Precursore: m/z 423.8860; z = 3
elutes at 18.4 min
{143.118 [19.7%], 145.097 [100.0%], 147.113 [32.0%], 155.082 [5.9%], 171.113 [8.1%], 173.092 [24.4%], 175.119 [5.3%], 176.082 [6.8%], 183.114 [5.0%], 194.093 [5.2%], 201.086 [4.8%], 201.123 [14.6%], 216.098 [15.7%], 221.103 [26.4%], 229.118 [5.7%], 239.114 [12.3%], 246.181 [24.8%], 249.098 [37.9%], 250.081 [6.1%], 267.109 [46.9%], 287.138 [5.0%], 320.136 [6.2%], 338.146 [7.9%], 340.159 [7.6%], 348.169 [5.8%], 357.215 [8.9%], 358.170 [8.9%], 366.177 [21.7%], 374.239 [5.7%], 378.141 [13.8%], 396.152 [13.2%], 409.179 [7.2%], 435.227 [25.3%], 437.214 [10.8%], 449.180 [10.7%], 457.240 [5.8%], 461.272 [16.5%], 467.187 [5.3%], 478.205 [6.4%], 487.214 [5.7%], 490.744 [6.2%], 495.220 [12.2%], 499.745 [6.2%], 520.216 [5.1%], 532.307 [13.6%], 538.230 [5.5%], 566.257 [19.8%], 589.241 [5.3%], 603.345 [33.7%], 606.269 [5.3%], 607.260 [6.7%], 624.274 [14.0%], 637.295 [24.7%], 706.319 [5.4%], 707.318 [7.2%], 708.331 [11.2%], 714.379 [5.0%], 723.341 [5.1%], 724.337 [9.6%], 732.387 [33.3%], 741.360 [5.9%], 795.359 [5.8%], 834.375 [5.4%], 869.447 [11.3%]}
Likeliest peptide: TAVEHEAASQVK
Reliability: very high
Close rivals: none
Mods: none; Molecular formula: C53H88N16O20; Theoretical neutral mass: 1268.6361 Da; Error: +0.1 ppm; Matched intensity: 72%; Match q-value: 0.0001; Protein: MICOS complex subunit MIC60 (MMYC01_200350, A0A175WHY0); Protein positions: 376-387; Species: Madurella mycetomatis; Order not fixed by the main ion series: T1-A2
Fragment assignments: 143.118 int. AV-CO; 145.097 a2; 147.113 y1; 155.082 b2-H2O; 171.113 int. AV; 173.092 b2; 201.086 int. EA; 201.123 int. VE-CO; 216.098 int. SQ; 229.118 int. VE; 239.114 int. EH-CO; 246.181 y2; 249.098 int. EH-H2O; 267.109 int. EH; 320.136 int. HEA-H2O; 338.146 int. HEA; 357.215 y3-NH3; 358.170 int. AASQ; 366.177 int. VEH; 374.239 y3; 378.141 int. EHE-H2O; 396.152 int. EHE; 409.179 int. HEAA; 435.227 y8++; 437.214 int. AVEH; 461.272 y4; 467.187 int. EHEA; 490.744 y9-H2O++; 495.220 int. VEHE; 499.745 y9++; 532.307 y5; 603.345 y6; 714.379 y7-H2O; 732.387 y7; 869.447 y8

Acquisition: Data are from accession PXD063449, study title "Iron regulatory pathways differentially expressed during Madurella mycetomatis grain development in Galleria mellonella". Sample source (organism): Madurella mycetomatis. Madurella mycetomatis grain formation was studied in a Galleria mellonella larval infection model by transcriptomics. Conditions of this sample: strain: MM55; material: mycelia; treatment: iron limitation; time: 7 days; medium: iron-deplete yeast nitrogen base with glucose and glutamine, pH 6.5; extract: SDS lysate, FASP tryptic digest. The peptides come from proteins digested with trypsin. The mass spectrometer used was Q Exactive, with HCD as the fragmentation method.